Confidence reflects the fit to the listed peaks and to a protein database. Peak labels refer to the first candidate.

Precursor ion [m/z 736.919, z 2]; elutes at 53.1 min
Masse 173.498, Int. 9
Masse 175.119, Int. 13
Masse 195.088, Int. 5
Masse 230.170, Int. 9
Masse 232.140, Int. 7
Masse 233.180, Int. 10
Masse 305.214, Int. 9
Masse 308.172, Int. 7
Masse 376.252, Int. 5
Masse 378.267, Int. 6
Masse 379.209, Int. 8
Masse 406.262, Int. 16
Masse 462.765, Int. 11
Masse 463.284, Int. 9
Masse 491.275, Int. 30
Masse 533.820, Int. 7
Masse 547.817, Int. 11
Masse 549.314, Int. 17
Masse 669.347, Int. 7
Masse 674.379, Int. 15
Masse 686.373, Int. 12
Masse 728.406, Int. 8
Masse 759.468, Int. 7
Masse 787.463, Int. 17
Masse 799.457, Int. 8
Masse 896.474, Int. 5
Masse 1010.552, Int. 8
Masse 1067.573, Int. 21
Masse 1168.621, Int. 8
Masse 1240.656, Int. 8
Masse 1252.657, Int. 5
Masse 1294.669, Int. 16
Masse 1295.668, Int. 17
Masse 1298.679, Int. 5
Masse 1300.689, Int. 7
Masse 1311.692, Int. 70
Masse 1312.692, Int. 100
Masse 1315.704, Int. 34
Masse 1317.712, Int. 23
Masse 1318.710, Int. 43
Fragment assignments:
175.12	y1
232.14	y2
379.21	y3
549.31	y5
686.37	y6
799.46	y7
1010.55	y9
1067.57	y10
406.26	b1
463.28	b2
674.38	b4
787.46	b5
462.77	b6^2
491.28	b7^2
547.82	b8^2
669.35	y6-NH3
896.47	y8-NH3
378.27	a1
759.47	a5
728.41	precursor-NH3^2
308.17	internal LHG
305.21	tag ion
Sequence: (tmtpro)-TGPNLHGLFGR
Confidence in the match: 0.99
Elemental formula: C60[13C]7H106N18[15N]2O17 | Monoisotopic mass: 1471.8220 Da | Share of listed intensity explained: 40% | Backbone bonds with an ion: 9 of 10 | Neutral mass: 1471.823 Da

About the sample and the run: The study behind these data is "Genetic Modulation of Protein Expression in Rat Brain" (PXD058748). The sample was prepared from Rattus norvegicus. Sample details: material: whole brain. Proteins were cut into peptides with trypsin. Peptides were fragmented with HCD and the spectra were recorded on Orbitrap Fusion.